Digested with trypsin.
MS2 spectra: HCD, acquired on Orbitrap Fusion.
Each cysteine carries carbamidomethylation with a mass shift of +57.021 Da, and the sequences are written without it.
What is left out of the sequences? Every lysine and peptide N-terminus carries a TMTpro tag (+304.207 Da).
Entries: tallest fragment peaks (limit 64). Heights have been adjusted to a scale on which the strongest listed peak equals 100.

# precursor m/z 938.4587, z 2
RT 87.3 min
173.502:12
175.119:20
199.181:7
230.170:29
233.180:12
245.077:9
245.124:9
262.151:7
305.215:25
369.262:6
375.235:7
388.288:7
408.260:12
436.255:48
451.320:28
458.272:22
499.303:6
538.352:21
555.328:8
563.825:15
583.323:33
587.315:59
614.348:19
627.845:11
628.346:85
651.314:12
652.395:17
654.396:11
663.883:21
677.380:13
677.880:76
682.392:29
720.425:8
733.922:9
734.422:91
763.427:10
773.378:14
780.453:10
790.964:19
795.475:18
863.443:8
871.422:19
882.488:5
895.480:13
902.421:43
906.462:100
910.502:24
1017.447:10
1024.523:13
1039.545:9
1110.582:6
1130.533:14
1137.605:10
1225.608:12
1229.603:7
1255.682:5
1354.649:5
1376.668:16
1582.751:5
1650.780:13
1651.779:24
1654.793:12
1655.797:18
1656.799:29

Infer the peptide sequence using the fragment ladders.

Taking the precursor at m/z 938.4587 with its charge of 2+, we get a neutral mass of 1874.903 Da.

Here is the y series, read from the C-terminus and starting from water plus a proton (19.018):
y1 175.119: +156.101 = R
y2 262.151: +87.032 = S
y3 375.235: +113.084 = L/I
y5 651.314: +276.079 = tentatively E + M(+15.99), order unknown
Subtract the last y ion from the whole peptide (MH+): 1224.60 = residues left unassigned

Series: b; read from: N-terminus; start: a proton (1.007):
b1 436.255: +435.248 = M with the terminal +304.21
b2 583.323: +147.068 = F
b3 682.392: +99.069 = V
b4 795.475: +113.083 = L/I
b5 910.502: +115.027 = D
b6 1039.545: +129.043 = E
b7 1110.582: +71.037 = A
b8 1225.608: +115.026 = D
b9 1354.649: +129.041 = E

Across the two ladders, b 1354.649 to the complement of y 375.235: 147.03 = M(+15.99)

This spectrum was matched to MFVLDEADEM(+15.99)LSR, which has a computed mass of 1874.908 Da. The masses do not tell L from I, so that choice is not read from the ladders.

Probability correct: 99%
Peak identities: 175.119 y1 | 245.124 y2-NH3 | 262.151 y2 | 305.215 intact tag | 375.235 y3 | 408.260 a1 | 436.255 b1 | 458.272 y4-CH4SO | 555.328 a2 | 583.323 b2 | 587.315 y5-CH4SO | 651.314 y5 | 654.396 a3 | 682.392 b3 | 773.378 y7-CH4SO | 795.475 b4 | 902.421 y8-CH4SO | 906.462 prec-CH4SO 2+ | 910.502 b5 | 1017.447 y9-CH4SO | 1039.545 b6 | 1110.582 b7 | 1130.533 y10-CH4SO | 1225.608 b8 | 1229.603 y11-CH4SO | 1354.649 b9 | 1376.668 y12-CH4SO